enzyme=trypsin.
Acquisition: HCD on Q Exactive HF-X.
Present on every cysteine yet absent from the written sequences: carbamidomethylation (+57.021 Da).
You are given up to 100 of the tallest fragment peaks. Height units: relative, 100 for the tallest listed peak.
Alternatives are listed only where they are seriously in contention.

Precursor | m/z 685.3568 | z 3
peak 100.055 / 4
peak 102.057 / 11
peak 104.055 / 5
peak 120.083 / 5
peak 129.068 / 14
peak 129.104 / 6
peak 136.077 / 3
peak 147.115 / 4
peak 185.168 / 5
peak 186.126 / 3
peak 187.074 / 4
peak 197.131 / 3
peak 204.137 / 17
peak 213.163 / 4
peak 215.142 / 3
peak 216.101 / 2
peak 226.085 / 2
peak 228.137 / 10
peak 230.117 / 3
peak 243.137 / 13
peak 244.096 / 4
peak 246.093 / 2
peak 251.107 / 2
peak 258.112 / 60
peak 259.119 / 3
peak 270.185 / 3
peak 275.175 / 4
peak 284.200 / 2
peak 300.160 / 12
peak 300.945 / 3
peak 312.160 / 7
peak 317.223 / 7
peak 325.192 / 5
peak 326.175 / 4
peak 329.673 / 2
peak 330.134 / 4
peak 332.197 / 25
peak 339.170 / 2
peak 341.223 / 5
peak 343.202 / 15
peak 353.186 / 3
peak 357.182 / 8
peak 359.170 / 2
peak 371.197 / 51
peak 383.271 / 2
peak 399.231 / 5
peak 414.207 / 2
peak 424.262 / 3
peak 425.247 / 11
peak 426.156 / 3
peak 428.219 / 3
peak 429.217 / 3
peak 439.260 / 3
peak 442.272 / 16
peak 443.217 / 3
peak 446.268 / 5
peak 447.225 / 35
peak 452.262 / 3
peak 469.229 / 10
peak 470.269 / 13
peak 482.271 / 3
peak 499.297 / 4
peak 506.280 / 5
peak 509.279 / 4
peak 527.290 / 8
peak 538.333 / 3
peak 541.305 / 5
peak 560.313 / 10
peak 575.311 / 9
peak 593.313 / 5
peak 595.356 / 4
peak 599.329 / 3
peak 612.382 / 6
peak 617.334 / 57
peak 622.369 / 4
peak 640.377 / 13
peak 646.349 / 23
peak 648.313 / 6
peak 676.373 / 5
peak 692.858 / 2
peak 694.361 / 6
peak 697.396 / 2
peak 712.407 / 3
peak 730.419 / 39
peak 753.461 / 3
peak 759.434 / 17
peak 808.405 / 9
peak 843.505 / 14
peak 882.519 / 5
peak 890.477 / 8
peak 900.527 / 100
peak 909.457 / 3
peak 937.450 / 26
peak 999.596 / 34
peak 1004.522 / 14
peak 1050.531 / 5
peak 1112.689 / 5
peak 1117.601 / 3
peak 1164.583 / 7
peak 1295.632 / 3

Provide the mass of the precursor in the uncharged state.
The calculation (m/z − 1.00728) × 3 returns 2053.049 Da.

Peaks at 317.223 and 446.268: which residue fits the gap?
The gap is 129.045, which matches glutamate (E), residue mass 129.043.

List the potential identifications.
RTTFSTNELNMLAEEIGK [99%]

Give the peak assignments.
  147.115 y1
  204.137 y2
  317.223 y3
  446.268 y4
  575.311 y5
  646.349 y6
  759.434 y7
  890.477 y8
  1004.522 y9
  1117.601 y10
  506.280 b4
  593.313 b5
  694.361 b6
  808.405 b7
  937.450 b8
  469.229 b8(2+)
  1050.531 b9
  1164.583 b10
  1295.632 b11
  648.313 b11(2+)
  129.104 y1-18
  186.126 y2-18
  339.170 b6-17(2+)
  909.457 a8
  300.160 internal-EIG
  330.134 internal-AEE
  357.182 internal-NEL
  443.217 internal-LAEE
  102.057 E immonium
  104.055 M immonium
  120.083 F immonium

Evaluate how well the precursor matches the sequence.
The mass error is +16.3 ppm, as the calculated m/z is 685.3456.

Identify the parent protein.
DUF1128 domain-containing protein (BTBSAS_10187, A0A2X0QXI1, Brochothrix thermosphacta), residues 53 to 70 (not unique: other genes encoding it, 1).

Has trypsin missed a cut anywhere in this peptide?
Total missed: 1 (after R1).

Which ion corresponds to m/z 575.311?
The signal at m/z 575.311 is annotated y5: the last 5 residues (EEIGK), charge 1+.